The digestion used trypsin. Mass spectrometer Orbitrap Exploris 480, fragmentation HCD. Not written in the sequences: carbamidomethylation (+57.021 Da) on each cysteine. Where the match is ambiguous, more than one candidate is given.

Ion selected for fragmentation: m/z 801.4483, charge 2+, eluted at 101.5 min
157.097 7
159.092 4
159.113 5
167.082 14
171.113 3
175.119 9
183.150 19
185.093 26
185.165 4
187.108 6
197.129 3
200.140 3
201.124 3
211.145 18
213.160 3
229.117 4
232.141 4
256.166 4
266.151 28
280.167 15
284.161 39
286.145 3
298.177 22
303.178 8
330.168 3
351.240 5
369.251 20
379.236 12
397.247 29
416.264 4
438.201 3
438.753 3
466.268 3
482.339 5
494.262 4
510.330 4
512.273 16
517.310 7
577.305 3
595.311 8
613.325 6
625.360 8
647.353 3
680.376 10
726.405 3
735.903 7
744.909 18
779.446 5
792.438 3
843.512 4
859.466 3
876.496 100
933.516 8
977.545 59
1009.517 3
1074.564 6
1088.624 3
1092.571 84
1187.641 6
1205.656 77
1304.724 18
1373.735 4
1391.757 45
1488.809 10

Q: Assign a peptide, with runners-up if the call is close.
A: IPSVLDTPVYTIAGR (confidence 99%)

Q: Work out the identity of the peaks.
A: y1 = 175.119, y2 = 232.141, y3 = 303.178, y4 = 416.264, y5 = 517.310, y6 = 680.376, y7 = 779.446, y8 = 876.496, y8²⁺ = 438.753, y9 = 977.545, y10 = 1092.571, y11 = 1205.656, y12 = 1304.724, y13 = 1391.757, y14 = 1488.809, y14²⁺ = 744.909, b2 = 211.145, b3 = 298.177, b4 = 397.247, b5 = 510.330, b6 = 625.360, b7 = 726.405, y8-NH3 = 859.466, y10-H2O = 1074.564, y11-H2O = 1187.641, y13-H2O = 1373.735, y14-H2O²⁺ = 735.903, b3-H2O = 280.167, b4-H2O = 379.236, a2 = 183.150, a4 = 369.251, a5 = 482.339, prec-H2O²⁺ = 792.438, internal PS-CO = 157.097, internal SV-CO = 159.113, internal PS-H2O = 167.082, internal PS = 185.093, internal VL-CO = 185.165, internal SV = 187.108, internal PV = 197.129, internal LD-CO = 201.124, internal VL = 213.160, internal LD = 229.117, internal PSV-H2O = 266.151, internal PSV = 284.161, internal LDT = 330.168, internal PSVLD = 512.273, internal PSVLDT = 613.325

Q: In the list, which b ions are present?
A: b2, b3, b4, b5, b6 and b7.

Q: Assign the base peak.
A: That's y8 at m/z 876.496, in other words the last 8 residues (PVYTIAGR), charge 1+.

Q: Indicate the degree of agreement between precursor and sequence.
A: The error is -0.3 ppm relative to the theoretical m/z of 801.4485.